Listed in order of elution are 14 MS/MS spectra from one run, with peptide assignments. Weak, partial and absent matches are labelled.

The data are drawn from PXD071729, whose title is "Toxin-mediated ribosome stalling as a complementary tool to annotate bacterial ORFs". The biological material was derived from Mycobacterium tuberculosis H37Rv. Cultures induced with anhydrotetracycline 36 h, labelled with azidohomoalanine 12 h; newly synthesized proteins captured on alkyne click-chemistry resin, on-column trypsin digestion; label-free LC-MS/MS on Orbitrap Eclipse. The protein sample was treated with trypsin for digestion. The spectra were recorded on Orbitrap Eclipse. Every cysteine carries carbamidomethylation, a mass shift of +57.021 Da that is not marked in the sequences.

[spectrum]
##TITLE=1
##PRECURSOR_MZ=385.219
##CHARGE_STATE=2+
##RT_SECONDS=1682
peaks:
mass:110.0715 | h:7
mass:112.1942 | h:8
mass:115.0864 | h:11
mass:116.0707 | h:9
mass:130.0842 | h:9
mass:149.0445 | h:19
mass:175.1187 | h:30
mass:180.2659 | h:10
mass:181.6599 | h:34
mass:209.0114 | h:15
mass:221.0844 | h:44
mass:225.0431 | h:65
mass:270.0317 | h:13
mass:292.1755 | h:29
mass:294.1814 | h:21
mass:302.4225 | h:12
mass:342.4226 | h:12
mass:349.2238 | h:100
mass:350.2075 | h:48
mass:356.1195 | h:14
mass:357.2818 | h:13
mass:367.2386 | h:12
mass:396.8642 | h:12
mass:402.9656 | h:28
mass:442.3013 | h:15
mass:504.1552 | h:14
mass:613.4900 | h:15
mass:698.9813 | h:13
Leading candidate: unknown

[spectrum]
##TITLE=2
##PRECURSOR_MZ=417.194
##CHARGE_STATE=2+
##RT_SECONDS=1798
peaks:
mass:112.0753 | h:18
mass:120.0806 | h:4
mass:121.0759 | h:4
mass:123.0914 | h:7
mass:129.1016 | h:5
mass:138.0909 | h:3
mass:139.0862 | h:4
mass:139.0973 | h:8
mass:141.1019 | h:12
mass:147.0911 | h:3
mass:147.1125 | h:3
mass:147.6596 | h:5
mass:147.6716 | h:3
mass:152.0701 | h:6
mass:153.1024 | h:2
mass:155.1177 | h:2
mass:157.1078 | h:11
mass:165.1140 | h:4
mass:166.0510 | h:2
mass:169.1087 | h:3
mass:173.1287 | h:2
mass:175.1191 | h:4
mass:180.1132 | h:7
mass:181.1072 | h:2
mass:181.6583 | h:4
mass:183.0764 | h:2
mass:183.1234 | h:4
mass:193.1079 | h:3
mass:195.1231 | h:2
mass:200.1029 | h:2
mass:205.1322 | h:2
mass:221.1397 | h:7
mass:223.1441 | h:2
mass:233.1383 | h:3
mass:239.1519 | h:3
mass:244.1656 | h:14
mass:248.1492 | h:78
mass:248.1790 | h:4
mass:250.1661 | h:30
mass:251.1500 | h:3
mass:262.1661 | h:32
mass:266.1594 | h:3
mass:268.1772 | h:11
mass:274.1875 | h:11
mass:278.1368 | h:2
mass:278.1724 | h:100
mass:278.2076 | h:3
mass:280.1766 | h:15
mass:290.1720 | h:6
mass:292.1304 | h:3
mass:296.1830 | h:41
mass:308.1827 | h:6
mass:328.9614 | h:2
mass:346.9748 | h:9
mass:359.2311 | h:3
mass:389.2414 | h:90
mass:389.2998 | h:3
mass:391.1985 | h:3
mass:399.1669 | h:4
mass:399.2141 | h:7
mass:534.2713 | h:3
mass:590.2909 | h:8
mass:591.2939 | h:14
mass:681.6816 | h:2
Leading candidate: unidentified

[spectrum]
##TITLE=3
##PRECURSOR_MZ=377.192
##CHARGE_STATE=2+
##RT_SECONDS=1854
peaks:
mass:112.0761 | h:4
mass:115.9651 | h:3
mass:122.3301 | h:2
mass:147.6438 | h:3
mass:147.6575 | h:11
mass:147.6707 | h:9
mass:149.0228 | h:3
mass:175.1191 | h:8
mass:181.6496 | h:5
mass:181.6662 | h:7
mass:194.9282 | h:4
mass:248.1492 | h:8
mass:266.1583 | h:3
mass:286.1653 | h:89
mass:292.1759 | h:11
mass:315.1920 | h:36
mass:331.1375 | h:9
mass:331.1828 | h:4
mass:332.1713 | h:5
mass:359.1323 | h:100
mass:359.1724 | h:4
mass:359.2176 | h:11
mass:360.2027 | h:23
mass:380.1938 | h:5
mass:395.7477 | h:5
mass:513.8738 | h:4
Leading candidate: no reliable match

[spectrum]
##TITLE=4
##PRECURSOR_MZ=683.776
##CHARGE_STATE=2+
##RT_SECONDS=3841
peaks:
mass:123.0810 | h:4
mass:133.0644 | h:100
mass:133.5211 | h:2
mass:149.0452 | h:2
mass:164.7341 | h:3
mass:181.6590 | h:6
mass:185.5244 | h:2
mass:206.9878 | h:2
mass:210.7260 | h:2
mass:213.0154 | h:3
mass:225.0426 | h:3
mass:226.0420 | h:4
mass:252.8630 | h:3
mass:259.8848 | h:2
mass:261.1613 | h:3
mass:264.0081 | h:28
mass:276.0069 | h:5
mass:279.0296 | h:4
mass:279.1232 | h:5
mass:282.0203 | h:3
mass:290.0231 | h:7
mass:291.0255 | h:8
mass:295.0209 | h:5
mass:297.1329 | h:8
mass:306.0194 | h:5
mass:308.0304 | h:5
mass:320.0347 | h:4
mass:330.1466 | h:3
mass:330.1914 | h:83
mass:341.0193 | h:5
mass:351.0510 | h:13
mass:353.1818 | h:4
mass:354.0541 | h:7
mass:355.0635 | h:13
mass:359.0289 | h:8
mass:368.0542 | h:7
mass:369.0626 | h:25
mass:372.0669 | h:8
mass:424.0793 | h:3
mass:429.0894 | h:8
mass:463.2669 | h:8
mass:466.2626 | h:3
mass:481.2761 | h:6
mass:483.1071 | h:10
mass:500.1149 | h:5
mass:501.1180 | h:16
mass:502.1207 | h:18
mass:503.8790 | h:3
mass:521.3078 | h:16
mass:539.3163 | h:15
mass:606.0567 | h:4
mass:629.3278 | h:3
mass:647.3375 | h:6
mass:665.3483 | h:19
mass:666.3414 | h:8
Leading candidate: unknown

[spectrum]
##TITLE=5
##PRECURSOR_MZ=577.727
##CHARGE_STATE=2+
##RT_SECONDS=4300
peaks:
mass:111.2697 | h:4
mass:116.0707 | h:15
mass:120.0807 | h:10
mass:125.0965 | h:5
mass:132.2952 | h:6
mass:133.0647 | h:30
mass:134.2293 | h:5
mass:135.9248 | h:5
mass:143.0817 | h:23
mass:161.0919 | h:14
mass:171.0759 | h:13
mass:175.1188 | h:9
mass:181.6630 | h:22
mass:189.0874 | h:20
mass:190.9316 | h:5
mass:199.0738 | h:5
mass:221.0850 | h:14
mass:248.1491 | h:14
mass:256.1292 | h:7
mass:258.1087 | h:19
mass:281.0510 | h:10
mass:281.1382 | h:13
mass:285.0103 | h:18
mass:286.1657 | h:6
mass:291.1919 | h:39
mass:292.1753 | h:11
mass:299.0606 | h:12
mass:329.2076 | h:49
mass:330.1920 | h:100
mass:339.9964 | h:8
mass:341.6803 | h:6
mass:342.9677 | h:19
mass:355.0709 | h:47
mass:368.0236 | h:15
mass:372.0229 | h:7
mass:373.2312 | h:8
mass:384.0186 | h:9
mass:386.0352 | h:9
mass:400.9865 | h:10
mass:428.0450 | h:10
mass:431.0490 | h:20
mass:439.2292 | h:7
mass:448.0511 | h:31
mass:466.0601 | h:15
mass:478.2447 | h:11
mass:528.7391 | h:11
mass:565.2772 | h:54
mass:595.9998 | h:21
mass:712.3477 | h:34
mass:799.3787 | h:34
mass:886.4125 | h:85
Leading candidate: unassigned

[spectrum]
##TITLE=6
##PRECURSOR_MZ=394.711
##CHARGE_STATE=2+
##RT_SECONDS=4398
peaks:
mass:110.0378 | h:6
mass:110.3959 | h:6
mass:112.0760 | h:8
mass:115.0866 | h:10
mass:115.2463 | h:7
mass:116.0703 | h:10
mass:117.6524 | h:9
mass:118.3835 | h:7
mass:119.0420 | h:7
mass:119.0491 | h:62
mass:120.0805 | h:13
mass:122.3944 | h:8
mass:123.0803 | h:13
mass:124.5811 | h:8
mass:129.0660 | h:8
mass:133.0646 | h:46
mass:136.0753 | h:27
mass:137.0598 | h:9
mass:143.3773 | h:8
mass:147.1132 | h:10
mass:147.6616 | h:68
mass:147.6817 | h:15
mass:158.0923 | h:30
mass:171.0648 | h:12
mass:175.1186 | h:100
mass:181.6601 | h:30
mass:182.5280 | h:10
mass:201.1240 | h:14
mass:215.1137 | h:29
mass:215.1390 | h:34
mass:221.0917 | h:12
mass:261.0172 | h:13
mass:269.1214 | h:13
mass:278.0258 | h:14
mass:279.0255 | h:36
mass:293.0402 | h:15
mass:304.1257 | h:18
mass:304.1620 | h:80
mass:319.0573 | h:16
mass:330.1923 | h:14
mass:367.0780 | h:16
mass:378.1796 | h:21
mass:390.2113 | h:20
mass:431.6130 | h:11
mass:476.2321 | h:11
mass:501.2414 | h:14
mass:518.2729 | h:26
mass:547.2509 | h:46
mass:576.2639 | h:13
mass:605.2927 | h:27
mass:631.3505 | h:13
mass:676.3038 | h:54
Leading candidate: unassigned

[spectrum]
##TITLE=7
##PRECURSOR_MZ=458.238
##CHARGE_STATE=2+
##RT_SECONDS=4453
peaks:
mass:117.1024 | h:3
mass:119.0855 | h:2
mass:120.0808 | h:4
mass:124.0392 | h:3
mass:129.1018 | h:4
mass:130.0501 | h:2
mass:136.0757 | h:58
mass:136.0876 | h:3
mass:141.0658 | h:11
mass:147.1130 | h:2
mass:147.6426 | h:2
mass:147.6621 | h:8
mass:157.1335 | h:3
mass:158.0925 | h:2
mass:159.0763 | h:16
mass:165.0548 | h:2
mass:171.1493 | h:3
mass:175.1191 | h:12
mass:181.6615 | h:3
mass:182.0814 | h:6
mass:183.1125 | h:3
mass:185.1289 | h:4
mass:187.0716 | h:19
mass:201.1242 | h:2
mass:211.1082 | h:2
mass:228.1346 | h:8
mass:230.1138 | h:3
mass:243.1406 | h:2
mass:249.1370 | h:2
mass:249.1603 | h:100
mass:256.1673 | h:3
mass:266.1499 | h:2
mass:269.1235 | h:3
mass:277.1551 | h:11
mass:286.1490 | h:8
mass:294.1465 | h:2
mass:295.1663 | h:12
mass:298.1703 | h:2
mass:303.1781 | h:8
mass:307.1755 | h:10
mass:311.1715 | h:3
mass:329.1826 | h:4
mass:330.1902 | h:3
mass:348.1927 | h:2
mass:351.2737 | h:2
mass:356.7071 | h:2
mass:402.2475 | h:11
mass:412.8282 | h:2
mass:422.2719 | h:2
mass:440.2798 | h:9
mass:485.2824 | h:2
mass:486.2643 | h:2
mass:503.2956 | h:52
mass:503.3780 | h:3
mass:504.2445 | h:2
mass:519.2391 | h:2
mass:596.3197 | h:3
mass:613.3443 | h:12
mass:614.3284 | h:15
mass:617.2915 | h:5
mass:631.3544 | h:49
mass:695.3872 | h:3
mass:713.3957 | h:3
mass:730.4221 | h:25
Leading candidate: no reliable match

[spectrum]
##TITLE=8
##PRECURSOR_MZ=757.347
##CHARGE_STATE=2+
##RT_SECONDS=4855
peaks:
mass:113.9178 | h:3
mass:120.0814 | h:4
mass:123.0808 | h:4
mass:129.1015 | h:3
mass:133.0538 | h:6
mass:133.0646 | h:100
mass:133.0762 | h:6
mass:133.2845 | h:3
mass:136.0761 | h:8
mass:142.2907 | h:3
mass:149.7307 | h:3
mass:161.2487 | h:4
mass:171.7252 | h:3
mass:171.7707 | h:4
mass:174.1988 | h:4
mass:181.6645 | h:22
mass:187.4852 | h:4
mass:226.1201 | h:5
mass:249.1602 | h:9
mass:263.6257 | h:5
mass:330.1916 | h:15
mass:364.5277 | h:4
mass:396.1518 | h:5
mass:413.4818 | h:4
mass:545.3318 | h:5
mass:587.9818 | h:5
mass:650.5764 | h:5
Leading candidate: unassigned

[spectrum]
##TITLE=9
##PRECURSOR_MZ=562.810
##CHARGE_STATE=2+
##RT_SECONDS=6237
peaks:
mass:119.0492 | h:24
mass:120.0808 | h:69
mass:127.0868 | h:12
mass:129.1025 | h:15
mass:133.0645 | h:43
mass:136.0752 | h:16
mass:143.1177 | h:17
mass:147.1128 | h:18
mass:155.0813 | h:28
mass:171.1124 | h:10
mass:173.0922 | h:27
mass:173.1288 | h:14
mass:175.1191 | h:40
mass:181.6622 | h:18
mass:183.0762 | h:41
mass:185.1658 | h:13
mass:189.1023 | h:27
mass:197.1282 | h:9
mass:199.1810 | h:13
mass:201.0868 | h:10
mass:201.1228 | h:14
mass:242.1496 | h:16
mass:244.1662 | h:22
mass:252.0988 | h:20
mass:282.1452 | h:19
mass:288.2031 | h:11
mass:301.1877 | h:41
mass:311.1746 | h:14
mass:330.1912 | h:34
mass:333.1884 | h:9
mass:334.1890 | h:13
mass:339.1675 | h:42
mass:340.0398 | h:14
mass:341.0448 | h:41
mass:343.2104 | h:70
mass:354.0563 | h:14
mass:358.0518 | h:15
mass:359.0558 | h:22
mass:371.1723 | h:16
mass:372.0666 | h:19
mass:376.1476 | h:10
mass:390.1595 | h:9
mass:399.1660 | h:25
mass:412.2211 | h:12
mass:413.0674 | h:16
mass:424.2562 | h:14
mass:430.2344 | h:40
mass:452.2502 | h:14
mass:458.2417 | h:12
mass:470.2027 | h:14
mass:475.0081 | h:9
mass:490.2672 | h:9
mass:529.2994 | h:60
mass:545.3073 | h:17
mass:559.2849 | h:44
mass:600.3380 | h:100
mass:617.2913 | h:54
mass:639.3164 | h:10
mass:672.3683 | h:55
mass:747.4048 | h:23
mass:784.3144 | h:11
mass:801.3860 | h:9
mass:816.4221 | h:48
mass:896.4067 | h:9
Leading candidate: unidentified

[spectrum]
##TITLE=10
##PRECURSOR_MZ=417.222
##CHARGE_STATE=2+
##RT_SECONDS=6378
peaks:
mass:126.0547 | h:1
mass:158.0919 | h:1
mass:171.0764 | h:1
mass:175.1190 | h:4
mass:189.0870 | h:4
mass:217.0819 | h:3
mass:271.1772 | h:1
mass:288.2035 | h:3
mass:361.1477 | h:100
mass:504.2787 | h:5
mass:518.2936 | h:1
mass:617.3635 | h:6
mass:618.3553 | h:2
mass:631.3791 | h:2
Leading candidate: SEISELR
Match probability: 0.45
Not ruled out: SEVTELR (0.25); SEITDLR (0.15)
The evidence is split between these peptides.
Explained peaks, assuming the first: y5 (617.3635), y4 (504.2787), a2 (189.0870), y1 (175.1190), y2 (288.2035), b2 (217.0819), y1-NH3 (158.0919), y2-NH3 (271.1772)

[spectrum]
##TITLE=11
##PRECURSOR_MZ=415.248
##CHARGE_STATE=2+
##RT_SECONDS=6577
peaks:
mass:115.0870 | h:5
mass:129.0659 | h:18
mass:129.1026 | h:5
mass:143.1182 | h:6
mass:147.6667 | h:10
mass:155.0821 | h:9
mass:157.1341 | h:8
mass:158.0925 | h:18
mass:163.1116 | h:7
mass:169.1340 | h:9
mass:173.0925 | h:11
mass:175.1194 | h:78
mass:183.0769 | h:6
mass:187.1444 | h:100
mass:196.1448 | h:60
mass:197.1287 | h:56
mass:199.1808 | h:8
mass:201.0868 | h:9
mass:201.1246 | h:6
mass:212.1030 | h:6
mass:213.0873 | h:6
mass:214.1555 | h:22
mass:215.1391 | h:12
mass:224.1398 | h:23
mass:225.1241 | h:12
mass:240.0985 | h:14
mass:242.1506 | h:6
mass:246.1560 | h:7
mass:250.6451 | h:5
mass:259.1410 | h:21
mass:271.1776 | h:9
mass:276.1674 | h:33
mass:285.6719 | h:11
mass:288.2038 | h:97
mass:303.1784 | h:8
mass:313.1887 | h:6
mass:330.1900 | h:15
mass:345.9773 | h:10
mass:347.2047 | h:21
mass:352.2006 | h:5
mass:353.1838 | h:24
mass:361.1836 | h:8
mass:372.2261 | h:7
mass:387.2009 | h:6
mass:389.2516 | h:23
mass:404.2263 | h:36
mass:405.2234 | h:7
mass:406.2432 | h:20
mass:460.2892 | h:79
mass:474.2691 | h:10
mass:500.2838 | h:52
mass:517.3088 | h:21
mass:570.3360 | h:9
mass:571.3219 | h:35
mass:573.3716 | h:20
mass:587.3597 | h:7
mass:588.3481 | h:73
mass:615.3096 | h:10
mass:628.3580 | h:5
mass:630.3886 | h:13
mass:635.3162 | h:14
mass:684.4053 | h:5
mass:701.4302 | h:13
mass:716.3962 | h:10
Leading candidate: GALATIGAR
Match probability: 0.80
Not ruled out: GALAITGAR (0.05)
These differ by one swap of neighbours.
Explained peaks, assuming the first: y1 (175.1194), y6 (588.3481), y5-NH3 (500.2838), y6-NH3 (571.3219), b3-H2O (224.1398), a3 (214.1555), y5 (517.3088), p-H2O^2 (406.2432), y1-NH3 (158.0925), b2 (129.0659), y7 (701.4302), y6-H2O^2 (285.6719), y6-H2O (570.3360), y3 (303.1784), y2 (246.1560), b3 (242.1506), b4 (313.1887), y5-NH3^2 (250.6451), y7-NH3 (684.4053)

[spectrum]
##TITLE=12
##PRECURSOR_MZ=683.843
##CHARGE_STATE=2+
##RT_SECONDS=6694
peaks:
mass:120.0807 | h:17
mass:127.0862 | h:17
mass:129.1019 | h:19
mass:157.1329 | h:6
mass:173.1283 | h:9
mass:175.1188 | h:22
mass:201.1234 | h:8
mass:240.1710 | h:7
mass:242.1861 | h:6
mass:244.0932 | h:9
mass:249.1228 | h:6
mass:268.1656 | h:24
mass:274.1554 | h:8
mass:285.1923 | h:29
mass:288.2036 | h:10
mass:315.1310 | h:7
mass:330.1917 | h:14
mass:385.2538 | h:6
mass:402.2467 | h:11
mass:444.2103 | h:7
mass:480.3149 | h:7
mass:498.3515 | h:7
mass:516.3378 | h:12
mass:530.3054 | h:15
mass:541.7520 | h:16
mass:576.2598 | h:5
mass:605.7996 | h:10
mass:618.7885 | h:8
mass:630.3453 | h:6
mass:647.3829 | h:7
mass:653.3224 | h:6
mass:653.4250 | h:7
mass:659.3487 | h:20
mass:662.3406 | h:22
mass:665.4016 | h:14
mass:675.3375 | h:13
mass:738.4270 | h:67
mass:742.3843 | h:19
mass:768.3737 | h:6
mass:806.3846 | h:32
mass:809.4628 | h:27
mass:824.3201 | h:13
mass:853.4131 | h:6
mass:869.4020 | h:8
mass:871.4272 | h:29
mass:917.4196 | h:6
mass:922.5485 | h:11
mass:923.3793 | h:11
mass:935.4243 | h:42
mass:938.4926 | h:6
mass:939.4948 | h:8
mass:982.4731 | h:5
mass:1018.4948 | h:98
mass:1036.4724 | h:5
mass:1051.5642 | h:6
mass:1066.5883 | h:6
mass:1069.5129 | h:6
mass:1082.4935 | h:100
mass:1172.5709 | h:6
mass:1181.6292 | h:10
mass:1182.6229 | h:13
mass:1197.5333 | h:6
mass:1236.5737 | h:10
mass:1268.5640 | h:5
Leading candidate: none found

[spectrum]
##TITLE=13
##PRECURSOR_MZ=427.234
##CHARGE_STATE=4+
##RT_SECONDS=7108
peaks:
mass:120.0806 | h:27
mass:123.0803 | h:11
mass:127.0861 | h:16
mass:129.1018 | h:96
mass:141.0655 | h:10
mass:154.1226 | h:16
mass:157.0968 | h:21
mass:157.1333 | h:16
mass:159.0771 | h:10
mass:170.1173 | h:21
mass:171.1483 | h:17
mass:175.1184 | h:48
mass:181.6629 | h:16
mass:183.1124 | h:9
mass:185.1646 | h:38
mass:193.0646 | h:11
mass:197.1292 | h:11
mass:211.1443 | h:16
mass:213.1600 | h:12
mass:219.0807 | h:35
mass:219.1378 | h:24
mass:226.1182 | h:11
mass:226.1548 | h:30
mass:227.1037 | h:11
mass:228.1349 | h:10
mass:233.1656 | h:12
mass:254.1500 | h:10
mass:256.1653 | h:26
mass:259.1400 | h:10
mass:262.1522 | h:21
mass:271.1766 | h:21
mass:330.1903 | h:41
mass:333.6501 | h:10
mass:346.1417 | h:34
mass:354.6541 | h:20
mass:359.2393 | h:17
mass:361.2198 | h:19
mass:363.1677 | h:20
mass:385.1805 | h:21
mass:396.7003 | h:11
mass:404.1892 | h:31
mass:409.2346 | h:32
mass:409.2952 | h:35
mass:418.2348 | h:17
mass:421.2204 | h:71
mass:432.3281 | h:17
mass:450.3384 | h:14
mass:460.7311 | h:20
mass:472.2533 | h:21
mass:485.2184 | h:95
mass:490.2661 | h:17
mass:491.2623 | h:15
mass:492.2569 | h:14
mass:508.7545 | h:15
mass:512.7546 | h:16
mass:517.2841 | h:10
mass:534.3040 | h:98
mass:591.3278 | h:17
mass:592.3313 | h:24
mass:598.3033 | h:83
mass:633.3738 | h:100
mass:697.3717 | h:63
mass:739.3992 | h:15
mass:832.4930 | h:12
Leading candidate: unknown

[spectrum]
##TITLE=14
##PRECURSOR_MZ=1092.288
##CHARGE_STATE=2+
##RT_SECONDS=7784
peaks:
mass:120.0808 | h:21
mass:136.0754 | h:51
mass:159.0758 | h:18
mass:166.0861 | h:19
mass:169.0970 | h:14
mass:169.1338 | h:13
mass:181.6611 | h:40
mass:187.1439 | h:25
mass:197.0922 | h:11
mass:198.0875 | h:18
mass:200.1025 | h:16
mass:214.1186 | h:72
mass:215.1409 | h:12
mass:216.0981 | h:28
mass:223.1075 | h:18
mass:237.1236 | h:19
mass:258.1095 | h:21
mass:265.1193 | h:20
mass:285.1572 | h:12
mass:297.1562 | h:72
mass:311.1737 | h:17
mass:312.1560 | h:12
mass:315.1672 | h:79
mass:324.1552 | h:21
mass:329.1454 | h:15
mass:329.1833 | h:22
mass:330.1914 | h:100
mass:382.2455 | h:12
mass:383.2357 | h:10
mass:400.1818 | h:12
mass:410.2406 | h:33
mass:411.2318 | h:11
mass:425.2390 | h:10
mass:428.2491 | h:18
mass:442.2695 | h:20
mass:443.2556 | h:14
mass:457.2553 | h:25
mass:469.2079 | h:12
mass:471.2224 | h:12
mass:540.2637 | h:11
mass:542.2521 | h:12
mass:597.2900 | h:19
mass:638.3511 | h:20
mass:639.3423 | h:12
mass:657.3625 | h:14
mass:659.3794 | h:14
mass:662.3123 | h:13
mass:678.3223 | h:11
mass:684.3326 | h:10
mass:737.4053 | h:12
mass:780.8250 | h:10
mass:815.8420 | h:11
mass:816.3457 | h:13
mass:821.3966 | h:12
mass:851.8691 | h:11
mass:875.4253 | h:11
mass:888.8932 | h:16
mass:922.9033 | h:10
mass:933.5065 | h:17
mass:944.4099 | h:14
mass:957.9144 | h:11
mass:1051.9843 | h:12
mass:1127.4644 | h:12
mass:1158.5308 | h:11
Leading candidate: no peptide assigned